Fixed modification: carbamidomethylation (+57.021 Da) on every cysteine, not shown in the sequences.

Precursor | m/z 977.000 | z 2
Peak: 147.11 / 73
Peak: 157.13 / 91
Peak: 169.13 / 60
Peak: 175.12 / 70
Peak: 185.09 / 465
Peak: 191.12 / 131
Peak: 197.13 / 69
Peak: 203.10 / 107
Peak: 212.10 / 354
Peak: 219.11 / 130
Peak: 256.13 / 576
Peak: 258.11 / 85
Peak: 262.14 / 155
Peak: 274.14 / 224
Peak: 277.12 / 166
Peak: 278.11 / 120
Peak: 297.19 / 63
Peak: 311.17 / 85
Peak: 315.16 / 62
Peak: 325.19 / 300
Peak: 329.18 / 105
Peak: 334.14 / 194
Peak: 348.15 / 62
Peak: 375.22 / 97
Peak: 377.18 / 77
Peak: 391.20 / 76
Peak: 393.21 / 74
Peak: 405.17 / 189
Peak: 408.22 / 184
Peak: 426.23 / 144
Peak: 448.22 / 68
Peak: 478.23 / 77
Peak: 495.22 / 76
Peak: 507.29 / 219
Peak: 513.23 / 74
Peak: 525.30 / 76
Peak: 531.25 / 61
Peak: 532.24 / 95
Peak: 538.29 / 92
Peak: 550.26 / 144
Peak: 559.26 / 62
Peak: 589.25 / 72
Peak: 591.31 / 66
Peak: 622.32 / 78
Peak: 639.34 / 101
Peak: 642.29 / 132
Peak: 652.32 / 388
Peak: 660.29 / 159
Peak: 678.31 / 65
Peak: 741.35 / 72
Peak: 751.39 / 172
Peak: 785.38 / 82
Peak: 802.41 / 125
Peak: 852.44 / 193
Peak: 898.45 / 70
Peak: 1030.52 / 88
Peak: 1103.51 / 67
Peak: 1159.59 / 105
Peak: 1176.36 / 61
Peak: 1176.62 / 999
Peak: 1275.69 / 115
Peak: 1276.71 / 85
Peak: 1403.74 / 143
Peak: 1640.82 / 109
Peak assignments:
147.11: y1
169.13: int(VP-CO)
185.09: b2-H2O
191.12: int(AF-CO)
197.13: int(VP)
203.10: b2
212.10: int(PN)
219.11: int(AF)
256.13: b3-H2O
258.11: int(EGA)
262.14: y2
274.14: b3
277.12: int(FE)
278.11: int(NY)
311.17: int(VPN)
315.16: int(TVN)
325.19: int(PNI)
329.18: int(NIT)
334.14: int(FEG)
348.15: int(AFE)
375.22: y3
377.18: int(VNY)
391.20: int(NYI)
405.17: int(AFEG)
426.23: int(PNIT)
478.23: int(TVNY)
525.30: int(PNITV)
532.24: b5-H2O
538.29: y4
639.34: int(PNITVN)
652.32: y5
660.29: b7-H2O
678.31: b7
751.39: y6
852.44: y7
1159.59: y10-NH3
1176.62: y10
1275.69: y11
1403.74: y13
Best candidate: TTAFEGAVPNITVNYIDK
Assignment confidence: 0.99
Not ruled out: -
PTMs: none
Molecular formula: C88H137N21O29
Theoretical neutral mass: 1951.9891 Da
Explained intensity: 75%
Cleavages seen: 12 of 17
Protein match: Uncharacterized protein (NITMOv2_1266, A0A0K2G9Z6)
Position in protein: 173-190
Organism: Nitrospira moscoviensis

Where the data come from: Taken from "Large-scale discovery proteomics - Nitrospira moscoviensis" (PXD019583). Organism of origin: Nitrospira moscoviensis. Sample details: run type: fraction series; strain: M-1; genome: NZ_CP011801.1; material: cells; medium: NOB mineral salts medium with nitrite; setting: membrane bioreactor, steady state; extract: soluble protein fraction, high pH reversed-phase fractionated; fraction: high pH fraction 8. Protease for the digest: trypsin. Measured on Q Exactive.